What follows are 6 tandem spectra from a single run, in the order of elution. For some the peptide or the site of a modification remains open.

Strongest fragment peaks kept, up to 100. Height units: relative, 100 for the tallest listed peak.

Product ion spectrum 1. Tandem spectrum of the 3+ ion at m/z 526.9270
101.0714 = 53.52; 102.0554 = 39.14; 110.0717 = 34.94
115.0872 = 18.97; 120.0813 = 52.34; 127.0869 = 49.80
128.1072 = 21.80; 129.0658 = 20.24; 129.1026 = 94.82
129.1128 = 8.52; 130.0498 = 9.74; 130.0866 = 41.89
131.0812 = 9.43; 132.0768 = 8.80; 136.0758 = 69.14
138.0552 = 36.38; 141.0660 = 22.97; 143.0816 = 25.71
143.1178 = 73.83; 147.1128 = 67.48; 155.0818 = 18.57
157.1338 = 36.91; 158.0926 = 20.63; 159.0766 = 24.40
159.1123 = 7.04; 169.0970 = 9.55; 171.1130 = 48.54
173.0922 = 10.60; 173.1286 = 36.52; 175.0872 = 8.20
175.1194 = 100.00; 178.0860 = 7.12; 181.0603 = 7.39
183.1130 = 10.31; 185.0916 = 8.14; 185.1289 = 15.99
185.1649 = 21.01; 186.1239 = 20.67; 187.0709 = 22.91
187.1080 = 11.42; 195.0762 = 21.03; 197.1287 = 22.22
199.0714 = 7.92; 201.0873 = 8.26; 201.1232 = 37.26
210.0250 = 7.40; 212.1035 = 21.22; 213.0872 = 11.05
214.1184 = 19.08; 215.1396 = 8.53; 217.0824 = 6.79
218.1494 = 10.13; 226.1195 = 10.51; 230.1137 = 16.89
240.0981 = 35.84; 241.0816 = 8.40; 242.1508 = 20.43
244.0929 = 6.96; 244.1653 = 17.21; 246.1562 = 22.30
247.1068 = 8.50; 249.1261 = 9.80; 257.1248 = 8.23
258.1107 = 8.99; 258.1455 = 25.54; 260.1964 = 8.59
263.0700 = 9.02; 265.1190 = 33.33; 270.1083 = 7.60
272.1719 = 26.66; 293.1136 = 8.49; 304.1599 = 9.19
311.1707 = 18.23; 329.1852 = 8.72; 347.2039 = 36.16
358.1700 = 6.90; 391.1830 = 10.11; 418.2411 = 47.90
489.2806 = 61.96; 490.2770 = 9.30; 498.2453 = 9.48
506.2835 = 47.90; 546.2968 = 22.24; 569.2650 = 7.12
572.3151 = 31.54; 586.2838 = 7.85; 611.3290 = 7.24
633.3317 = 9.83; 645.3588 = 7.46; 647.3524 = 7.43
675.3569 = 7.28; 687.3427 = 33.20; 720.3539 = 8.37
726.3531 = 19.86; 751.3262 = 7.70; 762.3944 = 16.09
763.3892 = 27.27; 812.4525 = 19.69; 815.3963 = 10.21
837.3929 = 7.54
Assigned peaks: y1 +R 175.1194, y2 +A 246.1562, y3 +T 347.2039, y4 +A 418.2411, y5 +A 489.2806, b2 +VT 201.1232, b3 +Q 329.1852, b5 +QE 586.2838, y1-NH3 158.0926, y6-CH4SO 572.3151, y7-CH4SO 687.3427, y8-CH4SO 815.3963, b2-H2O 183.1130, b3-H2O 311.1707, a2 173.1286, imm Q 101.0714, imm E 102.0554, imm R 129.1128
Ranking:
  VTQQELQDM[Oxidation]AATAR selected as M+1 [very strong]
Molecular formula: C63H108N20O25S | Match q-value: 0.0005 | Species: Phaeodactylum tricornutum | Neutral mass: 1577.759 Da (M+1 peak)

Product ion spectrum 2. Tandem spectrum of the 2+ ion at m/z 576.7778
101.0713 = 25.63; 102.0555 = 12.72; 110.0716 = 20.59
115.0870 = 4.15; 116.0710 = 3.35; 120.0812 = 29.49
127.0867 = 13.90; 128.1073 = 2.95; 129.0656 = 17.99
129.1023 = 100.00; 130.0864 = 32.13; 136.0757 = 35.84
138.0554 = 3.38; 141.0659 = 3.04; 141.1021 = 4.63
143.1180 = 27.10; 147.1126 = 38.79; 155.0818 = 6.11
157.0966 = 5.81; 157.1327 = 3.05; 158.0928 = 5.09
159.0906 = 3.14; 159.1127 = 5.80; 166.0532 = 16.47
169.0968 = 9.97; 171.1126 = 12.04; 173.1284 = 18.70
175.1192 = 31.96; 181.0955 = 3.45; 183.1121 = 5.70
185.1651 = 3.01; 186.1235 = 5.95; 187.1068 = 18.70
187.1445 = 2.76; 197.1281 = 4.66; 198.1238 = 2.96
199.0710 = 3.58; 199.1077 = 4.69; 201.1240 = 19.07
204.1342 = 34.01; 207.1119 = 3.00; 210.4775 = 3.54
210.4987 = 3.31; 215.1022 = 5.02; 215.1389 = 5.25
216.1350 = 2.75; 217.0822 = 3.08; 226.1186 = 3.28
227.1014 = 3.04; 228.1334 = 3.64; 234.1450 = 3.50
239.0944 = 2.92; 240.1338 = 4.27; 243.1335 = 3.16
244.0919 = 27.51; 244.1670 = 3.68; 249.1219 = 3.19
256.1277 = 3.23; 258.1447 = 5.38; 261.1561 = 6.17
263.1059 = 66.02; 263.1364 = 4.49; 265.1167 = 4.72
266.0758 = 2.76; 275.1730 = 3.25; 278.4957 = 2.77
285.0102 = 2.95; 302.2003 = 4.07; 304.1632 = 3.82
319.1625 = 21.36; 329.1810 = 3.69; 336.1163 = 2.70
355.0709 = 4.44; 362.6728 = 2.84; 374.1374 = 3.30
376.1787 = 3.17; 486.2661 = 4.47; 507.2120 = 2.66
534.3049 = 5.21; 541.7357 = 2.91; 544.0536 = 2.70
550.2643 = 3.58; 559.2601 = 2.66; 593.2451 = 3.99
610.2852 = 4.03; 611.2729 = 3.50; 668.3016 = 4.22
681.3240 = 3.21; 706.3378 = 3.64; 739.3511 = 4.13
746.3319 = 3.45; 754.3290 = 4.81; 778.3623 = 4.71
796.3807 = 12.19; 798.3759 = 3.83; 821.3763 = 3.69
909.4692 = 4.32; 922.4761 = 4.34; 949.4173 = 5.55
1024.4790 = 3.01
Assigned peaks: y1 +K 147.1126, y2 +G 204.1342, y7 739.3511, y8 +G 796.3807, y9 +I 909.4692, y10 +D 1024.4790, b2 +GA 129.0656, b3 +D 244.0919, b10 949.4173, y1-H2O 129.1023, y1-NH3 130.0864, y2-H2O 186.1235, y2-NH3 187.1068, y8-H2O 778.3623, b8-H2O 681.3240, a2 101.0713, internal GPT 256.1277
Ranking:
  GADIGPTSIDGK with a sodium ion in place of a proton (+21.982 Da) (unlocalised) [strong]
Species: Phaeodactylum tricornutum | Neutral mass: 1151.541 Da

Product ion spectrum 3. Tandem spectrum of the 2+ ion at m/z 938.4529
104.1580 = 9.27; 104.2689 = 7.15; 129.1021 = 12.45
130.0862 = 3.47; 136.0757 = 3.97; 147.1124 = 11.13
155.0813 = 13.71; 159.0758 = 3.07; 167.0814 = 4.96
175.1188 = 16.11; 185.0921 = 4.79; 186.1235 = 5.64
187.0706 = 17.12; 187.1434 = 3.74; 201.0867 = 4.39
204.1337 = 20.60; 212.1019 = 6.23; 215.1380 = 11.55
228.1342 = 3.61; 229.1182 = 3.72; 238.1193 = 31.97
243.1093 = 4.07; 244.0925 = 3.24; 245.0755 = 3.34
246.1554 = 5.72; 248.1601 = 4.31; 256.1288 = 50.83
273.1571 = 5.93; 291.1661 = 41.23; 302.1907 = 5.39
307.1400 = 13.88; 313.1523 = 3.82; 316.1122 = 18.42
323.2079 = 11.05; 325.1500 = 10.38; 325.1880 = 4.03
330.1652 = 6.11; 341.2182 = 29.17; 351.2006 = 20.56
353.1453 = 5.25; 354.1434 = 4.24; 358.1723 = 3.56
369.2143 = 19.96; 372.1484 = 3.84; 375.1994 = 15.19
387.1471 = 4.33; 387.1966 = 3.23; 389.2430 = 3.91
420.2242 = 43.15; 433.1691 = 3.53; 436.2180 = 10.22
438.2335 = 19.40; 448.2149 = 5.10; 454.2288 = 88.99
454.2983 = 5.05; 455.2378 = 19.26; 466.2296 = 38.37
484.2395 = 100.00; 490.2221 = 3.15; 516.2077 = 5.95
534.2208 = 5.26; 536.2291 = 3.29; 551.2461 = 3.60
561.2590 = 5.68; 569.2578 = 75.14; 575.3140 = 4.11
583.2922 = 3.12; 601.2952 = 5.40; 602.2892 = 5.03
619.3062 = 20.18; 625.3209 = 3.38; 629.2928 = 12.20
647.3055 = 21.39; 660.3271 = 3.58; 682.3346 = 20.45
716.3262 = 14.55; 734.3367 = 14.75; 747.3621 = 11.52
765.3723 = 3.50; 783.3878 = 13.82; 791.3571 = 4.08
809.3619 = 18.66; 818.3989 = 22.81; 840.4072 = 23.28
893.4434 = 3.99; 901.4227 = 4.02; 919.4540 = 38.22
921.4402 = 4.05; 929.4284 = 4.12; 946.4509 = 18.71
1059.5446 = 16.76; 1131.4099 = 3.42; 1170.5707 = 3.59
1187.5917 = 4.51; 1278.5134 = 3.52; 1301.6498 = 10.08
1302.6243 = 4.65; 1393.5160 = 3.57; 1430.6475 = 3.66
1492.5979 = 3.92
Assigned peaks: y1 +R 175.1188, y2 +A 246.1554, y3 +E 375.1994, y4 +D 490.2221, y5 +A 561.2590, y6 +V 660.3271, y7 +S 747.3621, y8 +A 818.3989, y9 +Q 946.4509, y10 +L 1059.5446, y11 +Q 1187.5917, y12 +N 1301.6498, b8 929.4284, y3-NH3 358.1723, y11-NH3 1170.5707, b2-H2O 185.0921, b3-H2O 313.1523
Ranking:
  TTQNENQLQASVADEAR selected as M+1 [moderate]
  TTQNEN[Deamidated]QLQASVADEAR [very weak]
  TTQN[Deamidated]ENQLQASVADEAR [very weak]
Deamidation and a 13C precursor both add about 1 Da.
Species: Phaeodactylum tricornutum | Neutral mass: 1874.891 Da (M+1 peak)

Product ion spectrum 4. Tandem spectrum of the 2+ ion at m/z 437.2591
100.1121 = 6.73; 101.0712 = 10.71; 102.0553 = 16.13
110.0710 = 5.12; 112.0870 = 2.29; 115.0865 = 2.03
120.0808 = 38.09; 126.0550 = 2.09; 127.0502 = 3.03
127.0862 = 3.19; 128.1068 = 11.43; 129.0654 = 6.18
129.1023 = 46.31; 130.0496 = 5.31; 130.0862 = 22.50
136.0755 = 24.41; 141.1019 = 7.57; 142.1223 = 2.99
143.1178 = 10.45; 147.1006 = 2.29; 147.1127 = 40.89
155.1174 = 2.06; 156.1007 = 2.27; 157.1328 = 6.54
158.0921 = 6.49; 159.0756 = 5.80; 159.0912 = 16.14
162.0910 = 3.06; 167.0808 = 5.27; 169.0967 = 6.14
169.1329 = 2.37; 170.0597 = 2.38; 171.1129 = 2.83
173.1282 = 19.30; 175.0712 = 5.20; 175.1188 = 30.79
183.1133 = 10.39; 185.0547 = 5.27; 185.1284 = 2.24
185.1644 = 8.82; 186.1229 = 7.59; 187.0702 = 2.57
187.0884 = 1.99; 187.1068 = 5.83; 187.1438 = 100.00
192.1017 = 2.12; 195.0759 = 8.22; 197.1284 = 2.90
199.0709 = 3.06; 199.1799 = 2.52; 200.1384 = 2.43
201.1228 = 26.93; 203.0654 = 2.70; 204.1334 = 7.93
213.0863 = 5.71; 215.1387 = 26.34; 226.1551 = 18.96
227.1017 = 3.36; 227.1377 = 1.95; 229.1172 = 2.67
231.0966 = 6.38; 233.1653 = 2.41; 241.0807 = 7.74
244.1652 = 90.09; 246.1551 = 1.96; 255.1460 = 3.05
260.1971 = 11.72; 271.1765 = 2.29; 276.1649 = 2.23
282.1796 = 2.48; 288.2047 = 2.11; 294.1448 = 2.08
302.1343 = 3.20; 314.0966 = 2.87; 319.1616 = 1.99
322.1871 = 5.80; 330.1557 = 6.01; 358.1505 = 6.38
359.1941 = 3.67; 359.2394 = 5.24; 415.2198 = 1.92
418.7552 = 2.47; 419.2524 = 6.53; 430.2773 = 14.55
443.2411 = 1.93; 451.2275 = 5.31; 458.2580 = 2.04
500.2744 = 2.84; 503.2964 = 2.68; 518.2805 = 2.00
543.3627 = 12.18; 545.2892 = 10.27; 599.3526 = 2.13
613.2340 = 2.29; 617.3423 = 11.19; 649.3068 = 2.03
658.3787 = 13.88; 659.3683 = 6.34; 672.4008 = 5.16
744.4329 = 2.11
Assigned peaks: y1 +K 147.1127, y2 +P 244.1652, y3 +D 359.1941, y4 +V 458.2580, y5 +S 545.2892, y6 +I 658.3787, b2 +TL 215.1387, y1-H2O 129.1023, y1-NH3 130.0862, y2-H2O 226.1551, y2-NH3 227.1377, b2-H2O 197.1284, a2 187.1438, internal SVD 302.1343, internal ISVD 415.2198
Ranking:
  TLISVDPK selected as M+1 [very strong]
Molecular formula: C39H69N9O13 | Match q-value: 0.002 | Species: Phaeodactylum tricornutum | Neutral mass: 872.504 Da (M+1 peak)

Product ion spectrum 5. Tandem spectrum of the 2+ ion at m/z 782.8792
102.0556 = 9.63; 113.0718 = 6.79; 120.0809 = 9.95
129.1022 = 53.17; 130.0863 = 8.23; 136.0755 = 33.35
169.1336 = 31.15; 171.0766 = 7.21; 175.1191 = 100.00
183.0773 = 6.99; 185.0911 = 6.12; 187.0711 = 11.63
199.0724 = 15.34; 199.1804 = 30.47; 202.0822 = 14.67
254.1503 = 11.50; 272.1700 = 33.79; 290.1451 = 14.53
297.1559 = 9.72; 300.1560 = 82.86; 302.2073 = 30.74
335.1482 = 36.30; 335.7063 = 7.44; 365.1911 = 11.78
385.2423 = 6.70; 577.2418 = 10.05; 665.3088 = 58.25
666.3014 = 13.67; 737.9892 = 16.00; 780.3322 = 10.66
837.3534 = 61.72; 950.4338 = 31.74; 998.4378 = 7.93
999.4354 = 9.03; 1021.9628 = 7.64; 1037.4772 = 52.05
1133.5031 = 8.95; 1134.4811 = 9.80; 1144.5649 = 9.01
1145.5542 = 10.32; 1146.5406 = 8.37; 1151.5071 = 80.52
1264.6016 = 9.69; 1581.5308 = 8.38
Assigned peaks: y1 +R 175.1191, y2 +D 290.1451, y5 +SC[Carbamidomethyl]K 665.3088, y6 +D 780.3322, y7 +G 837.3534, y8 +L 950.4338, y9 +S 1037.4772, y10 +N 1151.5071, y11 +I 1264.6016, b2 +AD 187.0711, b3 +L 300.1560, y10-H2O 1133.5031, y10-NH3 1134.4811, internal NS 202.0822
Ranking:
  ADLINSLGDSC[Carbamidomethyl]KDR selected as M+1 [very strong]
Molecular formula: C62H106N20O25S | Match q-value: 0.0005 | Species: Phaeodactylum tricornutum | Neutral mass: 1563.744 Da (M+1 peak)

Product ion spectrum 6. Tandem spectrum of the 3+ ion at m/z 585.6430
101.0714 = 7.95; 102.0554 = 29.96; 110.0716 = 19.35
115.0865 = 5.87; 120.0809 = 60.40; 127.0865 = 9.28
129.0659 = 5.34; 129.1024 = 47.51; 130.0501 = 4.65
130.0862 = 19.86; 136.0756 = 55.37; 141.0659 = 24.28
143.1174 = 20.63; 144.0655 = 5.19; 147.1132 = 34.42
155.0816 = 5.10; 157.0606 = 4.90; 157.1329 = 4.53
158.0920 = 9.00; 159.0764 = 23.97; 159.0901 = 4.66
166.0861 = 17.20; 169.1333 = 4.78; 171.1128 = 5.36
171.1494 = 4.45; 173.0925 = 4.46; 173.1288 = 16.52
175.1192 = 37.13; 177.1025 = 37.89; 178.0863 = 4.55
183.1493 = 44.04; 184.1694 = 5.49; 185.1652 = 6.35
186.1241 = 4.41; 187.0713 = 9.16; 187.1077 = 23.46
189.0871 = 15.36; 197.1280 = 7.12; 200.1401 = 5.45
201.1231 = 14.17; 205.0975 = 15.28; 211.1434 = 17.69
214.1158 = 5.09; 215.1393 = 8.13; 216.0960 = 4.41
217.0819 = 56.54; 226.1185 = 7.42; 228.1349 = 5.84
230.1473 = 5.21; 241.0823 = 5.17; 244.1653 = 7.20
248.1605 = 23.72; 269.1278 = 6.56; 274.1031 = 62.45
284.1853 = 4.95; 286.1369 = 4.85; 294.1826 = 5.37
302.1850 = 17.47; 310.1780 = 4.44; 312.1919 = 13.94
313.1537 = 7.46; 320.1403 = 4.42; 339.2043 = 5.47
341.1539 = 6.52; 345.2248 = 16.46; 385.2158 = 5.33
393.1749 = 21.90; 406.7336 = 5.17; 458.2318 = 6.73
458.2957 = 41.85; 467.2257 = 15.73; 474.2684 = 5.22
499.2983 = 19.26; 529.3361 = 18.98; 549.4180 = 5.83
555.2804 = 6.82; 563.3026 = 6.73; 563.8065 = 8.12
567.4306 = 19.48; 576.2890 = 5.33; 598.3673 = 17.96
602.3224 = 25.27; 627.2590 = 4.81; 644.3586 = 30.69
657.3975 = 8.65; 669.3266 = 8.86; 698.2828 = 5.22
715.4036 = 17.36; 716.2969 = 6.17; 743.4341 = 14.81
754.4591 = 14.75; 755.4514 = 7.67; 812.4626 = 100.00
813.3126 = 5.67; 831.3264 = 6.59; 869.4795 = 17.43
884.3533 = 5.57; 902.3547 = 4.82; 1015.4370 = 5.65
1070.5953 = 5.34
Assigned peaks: y1 +R 175.1192, y3 +GL 345.2248, y4 +E 474.2684, y5 +Q 602.3224, y6 +L 715.4036, y7 +P 812.4626, y7^2 406.7336, y1-NH3 158.0920, b5-H2O 467.2257, a1 102.0554, a2 173.0925, imm Q 101.0714
Ranking:
  EAVNASQELPLQEGLR selected as M+1 [strong]
Molecular formula: C74H124N22O27 | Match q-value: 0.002 | Species: Phaeodactylum tricornutum | Neutral mass: 1753.907 Da (M+1 peak)

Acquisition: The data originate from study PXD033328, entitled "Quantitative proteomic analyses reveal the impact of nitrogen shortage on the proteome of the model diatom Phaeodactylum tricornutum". Origin (species): Phaeodactylum tricornutum. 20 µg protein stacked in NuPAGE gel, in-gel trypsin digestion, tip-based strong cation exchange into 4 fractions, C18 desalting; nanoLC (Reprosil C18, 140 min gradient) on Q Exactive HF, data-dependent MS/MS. Recorded for this sample: strain: Pt1 CCMP2561; material: cells; time: 7 days. For digestion, trypsin was used. How were the spectra acquired? On Q Exactive HF, using HCD.